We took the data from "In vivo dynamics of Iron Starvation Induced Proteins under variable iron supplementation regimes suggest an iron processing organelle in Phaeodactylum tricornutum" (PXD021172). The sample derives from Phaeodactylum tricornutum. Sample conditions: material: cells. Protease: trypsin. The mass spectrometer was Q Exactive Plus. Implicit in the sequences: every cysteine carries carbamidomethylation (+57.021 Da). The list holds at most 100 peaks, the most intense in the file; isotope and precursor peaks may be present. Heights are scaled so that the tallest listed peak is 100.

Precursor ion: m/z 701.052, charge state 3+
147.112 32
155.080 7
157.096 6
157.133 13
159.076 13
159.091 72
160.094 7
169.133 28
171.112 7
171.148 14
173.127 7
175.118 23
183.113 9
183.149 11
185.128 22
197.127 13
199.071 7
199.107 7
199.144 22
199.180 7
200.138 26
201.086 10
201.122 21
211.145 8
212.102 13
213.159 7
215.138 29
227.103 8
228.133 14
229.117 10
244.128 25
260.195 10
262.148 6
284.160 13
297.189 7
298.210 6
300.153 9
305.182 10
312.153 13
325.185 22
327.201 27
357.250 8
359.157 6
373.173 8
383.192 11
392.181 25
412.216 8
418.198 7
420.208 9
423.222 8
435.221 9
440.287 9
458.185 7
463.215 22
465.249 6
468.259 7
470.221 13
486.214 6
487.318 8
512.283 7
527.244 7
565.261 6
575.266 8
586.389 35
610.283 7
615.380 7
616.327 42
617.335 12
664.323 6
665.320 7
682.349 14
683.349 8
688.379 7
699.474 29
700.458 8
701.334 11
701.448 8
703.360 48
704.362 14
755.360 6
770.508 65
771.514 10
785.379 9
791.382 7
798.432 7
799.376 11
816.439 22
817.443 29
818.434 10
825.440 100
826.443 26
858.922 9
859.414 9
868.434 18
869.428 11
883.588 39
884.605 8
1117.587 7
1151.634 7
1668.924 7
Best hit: ASSTEVAEGVDTAIALVNLIK 0.90
Formula: C91H157N23O33 | Monoisotopic mass: 2100.1314 Da | Share of listed intensity explained: 15% | Source protein: Glycerol-3-phosphate dehydrogenase [NAD(+)] (PHATRDRAFT_8975, B7FQ11) | Taxon: Phaeodactylum tricornutum | Neutral mass: 2100.134 Da | Order not shown by the fragments: A1-S2, S3-V6, A7-A13, A15-L16, N18-L19
Peak labels:
m/z 147.112: y1
m/z 159.076: b2
m/z 260.195: y2
m/z 458.185: b5-H2O
m/z 487.318: y4
m/z 575.266: b6
m/z 586.389: y5
m/z 770.508: y7
m/z 771.514: y7 M+1
m/z 883.588: y8